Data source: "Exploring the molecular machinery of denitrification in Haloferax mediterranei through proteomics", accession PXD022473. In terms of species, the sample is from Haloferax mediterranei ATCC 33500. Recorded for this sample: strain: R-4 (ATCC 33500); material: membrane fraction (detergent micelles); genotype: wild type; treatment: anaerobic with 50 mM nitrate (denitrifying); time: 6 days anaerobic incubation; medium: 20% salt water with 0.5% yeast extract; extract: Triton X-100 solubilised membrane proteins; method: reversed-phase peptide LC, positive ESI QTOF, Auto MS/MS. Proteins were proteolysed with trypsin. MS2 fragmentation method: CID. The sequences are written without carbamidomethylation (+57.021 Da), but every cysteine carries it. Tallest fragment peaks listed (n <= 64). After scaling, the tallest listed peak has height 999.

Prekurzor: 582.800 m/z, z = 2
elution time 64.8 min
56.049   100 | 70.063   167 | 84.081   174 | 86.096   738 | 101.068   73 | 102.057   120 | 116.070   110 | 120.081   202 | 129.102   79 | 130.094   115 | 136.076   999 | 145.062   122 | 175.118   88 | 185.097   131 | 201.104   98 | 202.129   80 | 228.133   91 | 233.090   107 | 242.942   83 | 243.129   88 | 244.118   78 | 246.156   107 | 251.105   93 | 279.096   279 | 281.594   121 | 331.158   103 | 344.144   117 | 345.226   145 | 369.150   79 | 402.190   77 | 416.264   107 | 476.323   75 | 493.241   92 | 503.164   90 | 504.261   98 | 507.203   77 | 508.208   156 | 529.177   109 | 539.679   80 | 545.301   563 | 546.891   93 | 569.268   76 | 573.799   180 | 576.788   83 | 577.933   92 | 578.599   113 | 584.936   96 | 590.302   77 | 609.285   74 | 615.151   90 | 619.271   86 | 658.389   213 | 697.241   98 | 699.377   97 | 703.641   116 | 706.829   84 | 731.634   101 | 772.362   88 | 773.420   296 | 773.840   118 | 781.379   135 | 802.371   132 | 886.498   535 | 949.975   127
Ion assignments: 86.096 = immonium L/I, 136.076 = immonium Y, 175.118 = y1, 246.156 = y2, 251.105 = a2, 279.096 = b2, 344.144 = int. DLD, 345.226 = y3, 416.264 = y4, 507.203 = b4, 545.301 = y5, 573.799 = parent-H2O 2+, 658.389 = y6, 773.420 = y7, 802.371 = b7-H2O, 886.498 = y8
Suggested sequence: YDLDLEAVAR
Confidence: 0.99
Modifications: none
Calculated monoisotopic mass: 1163.5823 Da
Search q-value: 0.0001
Protein: 6-phosphogluconate dehydrogenase, NAD(+)-dependent, decarboxylating (gnd, I3R5R3)
Protein positions: 195-204
Residues whose order the peaks leave open: Y1-D2